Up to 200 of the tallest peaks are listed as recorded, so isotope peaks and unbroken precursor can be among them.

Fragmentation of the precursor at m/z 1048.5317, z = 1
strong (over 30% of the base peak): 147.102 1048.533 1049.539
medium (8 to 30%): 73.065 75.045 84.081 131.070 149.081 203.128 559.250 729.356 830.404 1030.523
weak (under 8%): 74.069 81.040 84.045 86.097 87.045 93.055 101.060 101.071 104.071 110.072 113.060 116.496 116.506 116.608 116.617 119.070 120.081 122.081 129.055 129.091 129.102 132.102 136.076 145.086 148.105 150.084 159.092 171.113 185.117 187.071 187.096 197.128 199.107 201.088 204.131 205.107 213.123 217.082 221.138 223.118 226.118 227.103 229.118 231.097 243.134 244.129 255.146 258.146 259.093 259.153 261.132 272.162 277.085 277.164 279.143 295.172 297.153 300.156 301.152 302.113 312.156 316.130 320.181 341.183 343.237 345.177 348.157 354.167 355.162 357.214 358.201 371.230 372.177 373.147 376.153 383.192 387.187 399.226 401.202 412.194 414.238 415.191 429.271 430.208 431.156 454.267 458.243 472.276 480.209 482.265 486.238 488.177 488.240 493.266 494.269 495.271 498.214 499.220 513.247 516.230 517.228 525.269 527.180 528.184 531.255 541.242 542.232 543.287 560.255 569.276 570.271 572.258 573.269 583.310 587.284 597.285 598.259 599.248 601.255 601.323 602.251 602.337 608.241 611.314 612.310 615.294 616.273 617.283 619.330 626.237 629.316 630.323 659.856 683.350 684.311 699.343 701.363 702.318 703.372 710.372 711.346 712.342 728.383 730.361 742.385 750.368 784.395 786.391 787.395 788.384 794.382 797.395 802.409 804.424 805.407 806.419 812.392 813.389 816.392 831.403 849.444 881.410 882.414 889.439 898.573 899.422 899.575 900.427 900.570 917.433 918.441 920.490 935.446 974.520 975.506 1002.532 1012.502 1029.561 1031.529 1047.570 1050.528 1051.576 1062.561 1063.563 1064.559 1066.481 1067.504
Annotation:
mz,ion
84.045,imm(E-18)
84.081,imm(K-17)
86.097,imm(L/I)
132.102,y1
159.092,imm(W)
244.129,b2
272.162,internal GLT
300.156,internal EGL
320.181,y3
401.202,internal EGLT
430.208,b3
431.156,internal DWE
472.276,y5-18
486.238,internal WEGL
488.177,internal DWEG
531.255,a4
541.242,b4-18
559.250,b4
560.255,b4+i
598.259,b5-18
599.248,b5-17
601.323,y6-18
616.273,b5
619.330,y6
701.363,a6
711.346,b6-18
729.356,b6
730.361,b6+i
787.395,y7-18
802.409,a7
805.407,y7
812.392,b7-18
813.389,b7-18+i
830.404,b7
831.403,b7+i
889.439,a8
899.422,b8-18
900.427,b8-18+i
917.433,b8
918.441,b8+i
1030.523,parent-18
1031.529,parent-18+i
1048.533,parent
1049.539,parent+i
Leading candidate: KDWEGLTSL
Est. probability: 99%
Calculated mass: 1047.5237 Da
Bonds covered: 7 of 8
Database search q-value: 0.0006
Neutral mass: 1047.524 Da

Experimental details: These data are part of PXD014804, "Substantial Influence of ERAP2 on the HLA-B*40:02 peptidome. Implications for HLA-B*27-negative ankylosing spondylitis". Source organism: Homo sapiens. Recorded for this sample: strain: HMy2.C1R transfected with HLA-B*40:02; material: B lymphoblastoid cells; extract: HLA class I-bound peptides (W6/32 immunoaffinity, acid elution). The workflow contained no protease digestion step. Fragmentation by HCD; spectra measured on Q Exactive.